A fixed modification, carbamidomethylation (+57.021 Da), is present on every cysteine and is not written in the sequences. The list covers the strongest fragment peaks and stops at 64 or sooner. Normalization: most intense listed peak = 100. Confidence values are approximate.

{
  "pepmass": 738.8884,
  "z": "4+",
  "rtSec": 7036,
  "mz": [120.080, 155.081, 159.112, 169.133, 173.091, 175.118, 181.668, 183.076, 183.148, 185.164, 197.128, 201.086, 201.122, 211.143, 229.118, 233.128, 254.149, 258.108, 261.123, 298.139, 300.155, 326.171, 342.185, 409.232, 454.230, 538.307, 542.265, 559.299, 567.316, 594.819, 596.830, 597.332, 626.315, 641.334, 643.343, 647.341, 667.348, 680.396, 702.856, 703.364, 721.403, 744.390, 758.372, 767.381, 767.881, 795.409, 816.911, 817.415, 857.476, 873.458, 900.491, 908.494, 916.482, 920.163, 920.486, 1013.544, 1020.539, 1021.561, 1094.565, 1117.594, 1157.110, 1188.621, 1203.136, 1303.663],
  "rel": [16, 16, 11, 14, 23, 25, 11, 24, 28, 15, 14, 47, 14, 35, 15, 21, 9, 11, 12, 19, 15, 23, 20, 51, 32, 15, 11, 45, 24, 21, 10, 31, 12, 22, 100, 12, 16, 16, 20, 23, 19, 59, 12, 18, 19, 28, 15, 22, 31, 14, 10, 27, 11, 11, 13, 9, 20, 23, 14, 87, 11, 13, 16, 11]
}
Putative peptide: EAVPLMPVEQLLVETDAPYLTPHPHR
P(correct): 0.99
Precursor error: +1.0 ppm | Explained intensity: 76% | Backbone bonds with an ion: 17 of 25
What each peak is: int(VP-CO) 169.133 | a2 173.091 | y1 175.118 | b2-H2O 183.076 | int(PL-CO) 183.148 | int(VP) 197.128 | b2 201.086 | int(VE-CO) 201.122 | int(PL) 211.143 | int(VE) 229.118 | int(PY-CO) 233.128 | int(EQ) 258.108 | int(PY) 261.123 | b3 300.155 | int(PVE) 326.171 | int(PLM) 342.185 | y3 409.232 | int(PVEQ) 454.230 | int(PLMPV) 538.307 | y9²⁺ 559.299 | int(PVEQL) 567.316 | y10²⁺ 594.819 | y5-NH3 626.315 | b6 641.334 | y5 643.343 | int(PLMPVE) 667.348 | int(PVEQLL) 680.396 | y12²⁺ 702.856 | y12²⁺ iso1 703.364 | y6 744.390 | y13-H2O²⁺ 758.372 | y13²⁺ 767.381 | y13²⁺ iso1 767.881 | y14²⁺ 816.911 | y14²⁺ iso1 817.415 | y7 857.476 | y15²⁺ 873.458 | y8 1020.539 | b10 1094.565 | y9 1117.594 | y10 1188.621 | y11 1303.663

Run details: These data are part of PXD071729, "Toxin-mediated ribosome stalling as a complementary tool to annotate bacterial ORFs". The sample was prepared from Mycobacterium tuberculosis H37Rv. Proteolysis was carried out with trypsin. The instrument was Orbitrap Eclipse.